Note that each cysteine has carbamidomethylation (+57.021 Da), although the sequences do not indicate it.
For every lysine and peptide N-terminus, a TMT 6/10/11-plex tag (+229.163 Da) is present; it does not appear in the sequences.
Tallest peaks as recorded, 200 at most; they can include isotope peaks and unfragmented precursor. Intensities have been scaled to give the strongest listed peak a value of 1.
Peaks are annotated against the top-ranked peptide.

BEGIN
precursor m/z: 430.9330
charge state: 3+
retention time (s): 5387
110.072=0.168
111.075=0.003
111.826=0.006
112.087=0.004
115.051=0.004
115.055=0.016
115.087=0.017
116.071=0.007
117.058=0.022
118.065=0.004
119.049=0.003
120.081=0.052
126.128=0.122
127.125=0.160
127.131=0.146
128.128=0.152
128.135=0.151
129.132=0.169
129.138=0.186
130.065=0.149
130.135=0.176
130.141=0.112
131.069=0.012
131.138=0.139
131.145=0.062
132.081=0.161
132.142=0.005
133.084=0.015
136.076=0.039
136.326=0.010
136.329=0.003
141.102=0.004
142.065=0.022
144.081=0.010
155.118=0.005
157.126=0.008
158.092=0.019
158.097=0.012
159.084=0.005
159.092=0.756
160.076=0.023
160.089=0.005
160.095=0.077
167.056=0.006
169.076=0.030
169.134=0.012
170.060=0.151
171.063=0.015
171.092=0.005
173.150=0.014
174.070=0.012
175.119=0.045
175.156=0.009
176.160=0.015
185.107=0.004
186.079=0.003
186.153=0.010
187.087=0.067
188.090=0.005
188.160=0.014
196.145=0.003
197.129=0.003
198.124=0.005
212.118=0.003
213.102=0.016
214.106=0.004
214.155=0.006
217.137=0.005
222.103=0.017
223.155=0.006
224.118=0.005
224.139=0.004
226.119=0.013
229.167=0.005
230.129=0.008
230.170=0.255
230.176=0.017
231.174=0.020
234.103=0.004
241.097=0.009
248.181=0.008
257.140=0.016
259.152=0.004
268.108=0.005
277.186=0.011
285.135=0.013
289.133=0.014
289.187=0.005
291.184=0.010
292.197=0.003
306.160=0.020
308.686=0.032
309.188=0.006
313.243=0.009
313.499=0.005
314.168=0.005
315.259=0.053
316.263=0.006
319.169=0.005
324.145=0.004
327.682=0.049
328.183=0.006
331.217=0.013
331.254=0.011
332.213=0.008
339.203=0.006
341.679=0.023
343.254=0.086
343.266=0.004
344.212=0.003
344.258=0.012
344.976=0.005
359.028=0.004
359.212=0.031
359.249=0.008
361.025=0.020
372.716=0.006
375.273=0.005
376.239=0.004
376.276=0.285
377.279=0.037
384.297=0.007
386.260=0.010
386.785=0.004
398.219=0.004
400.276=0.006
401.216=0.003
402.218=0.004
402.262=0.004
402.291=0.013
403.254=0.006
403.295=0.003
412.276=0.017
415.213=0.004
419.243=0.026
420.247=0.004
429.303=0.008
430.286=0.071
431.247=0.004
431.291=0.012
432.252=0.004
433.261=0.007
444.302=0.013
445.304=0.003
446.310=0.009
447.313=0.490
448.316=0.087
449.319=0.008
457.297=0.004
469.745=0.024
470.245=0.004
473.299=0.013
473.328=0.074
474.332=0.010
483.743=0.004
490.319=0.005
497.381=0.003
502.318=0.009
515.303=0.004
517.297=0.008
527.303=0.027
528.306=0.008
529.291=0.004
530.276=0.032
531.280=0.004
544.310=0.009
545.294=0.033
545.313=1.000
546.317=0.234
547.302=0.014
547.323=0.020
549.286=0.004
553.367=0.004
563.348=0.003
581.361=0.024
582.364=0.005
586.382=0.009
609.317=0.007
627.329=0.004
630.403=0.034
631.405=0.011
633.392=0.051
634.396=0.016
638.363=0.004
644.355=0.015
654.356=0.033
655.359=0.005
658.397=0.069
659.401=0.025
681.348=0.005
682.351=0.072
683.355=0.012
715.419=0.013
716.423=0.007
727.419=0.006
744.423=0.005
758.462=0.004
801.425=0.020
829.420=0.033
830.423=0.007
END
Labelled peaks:
| m/z | ion |
|---|---|
| 376.28 | y1 |
| 447.31 | y2 |
| 633.39 | y3 |
| 343.25 | b1 |
| 545.31 | b3 |
| 658.40 | b4 |
| 359.25 | y1-NH3 |
| 429.30 | y2-H2O |
| 308.69 | y3-NH3^2+ |
| 412.28 | b2-H2O |
| 527.30 | b3-H2O |
| 315.26 | a1 |
| 402.29 | a2 |
| 630.40 | a4 |
| 159.09 | imm W |
| 230.17 | cleaved tag |
| 126.13 | tag reporter |
| 127.13 | tag reporter |
| 127.13 | tag reporter |
| 128.13 | tag reporter |
| 128.14 | tag reporter |
| 129.13 | tag reporter |
| 129.14 | tag reporter |
| 130.14 | tag reporter |
| 130.14 | tag reporter |
| 131.14 | tag reporter |
| 131.15 | tag reporter |
| 132.14 | tag reporter M+1 |
| 160.10 | imm W M+1 |
| 231.17 | cleaved tag M+1 |
| 309.19 | y3-NH3^2+ M+1 |
| 316.26 | a1 M+1 |
| 344.26 | b1 M+1 |
| 377.28 | y1 M+1 |
| 403.30 | a2 M+1 |
| 448.32 | y2 M+1 |
| 449.32 | y2 M+2 |
| 528.31 | b3-H2O M+1 |
| 546.32 | b3 M+1 |
| 547.32 | b3 M+2 |
| 631.41 | a4 M+1 |
| 634.40 | y3 M+1 |
| 659.40 | b4 M+1 |
Sequence: LSDIWAK (prob. 0.95)
Chemical formula: C55[13C]8H101N11[15N]2O15; Monoisotopic mass: 1289.7749 Da; Precursor mass error: +1.7 ppm; Intensity explained: 68%; Backbone bonds with an ion: 5 of 6; Source protein: 7-dehydrocholesterol reductase (DHCR7, Q9UBM7); Position in protein: 82-88; Species: Homo sapiens; Precursor neutral mass: 1289.777 Da

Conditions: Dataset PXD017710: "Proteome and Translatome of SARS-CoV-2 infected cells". The biological source of the sample is Homo sapiens. Conditions of this sample: run type: fraction series; material: cells; fraction: 7. The digest was prepared with trypsin. Instrument: Q Exactive HF, HCD.